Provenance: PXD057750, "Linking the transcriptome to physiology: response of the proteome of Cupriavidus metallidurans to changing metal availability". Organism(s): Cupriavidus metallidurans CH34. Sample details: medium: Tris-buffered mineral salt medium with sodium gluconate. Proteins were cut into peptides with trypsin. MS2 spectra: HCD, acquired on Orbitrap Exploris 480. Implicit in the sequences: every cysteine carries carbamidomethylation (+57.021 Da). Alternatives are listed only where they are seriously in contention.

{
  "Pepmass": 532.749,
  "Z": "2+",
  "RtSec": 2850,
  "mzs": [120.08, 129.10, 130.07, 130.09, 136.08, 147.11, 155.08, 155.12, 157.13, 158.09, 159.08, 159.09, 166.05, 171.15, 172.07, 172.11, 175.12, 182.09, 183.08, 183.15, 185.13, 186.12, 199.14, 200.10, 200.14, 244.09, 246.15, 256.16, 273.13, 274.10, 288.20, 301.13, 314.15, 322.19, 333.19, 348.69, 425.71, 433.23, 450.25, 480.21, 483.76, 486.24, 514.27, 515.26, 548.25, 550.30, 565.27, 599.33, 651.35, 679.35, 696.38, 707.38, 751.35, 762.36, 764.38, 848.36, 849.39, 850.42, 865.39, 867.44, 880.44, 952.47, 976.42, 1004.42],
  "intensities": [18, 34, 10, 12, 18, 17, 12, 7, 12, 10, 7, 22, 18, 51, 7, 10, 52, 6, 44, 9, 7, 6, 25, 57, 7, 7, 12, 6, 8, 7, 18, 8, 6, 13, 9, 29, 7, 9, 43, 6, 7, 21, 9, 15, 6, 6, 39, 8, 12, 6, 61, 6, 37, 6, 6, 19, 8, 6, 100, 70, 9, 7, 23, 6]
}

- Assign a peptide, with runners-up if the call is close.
  AQNWDQFR
P(correct): 99%
Also possible: none

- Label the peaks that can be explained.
  175.12 y1
322.19 y2
450.25 y3
565.27 y4
751.35 y5
865.39 y6
200.10 b2
314.15 b3
158.09 y1-NH3
848.36 y6-NH3
976.42 y7-NH3
182.09 b2-H2O
183.08 b2-NH3
172.11 a2
244.09 internal DQ
273.13 internal NW-CO
301.13 internal NW
120.08 immonium F
159.09 immonium W

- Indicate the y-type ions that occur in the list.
  y1, y2, y3, y4, y5 and y6.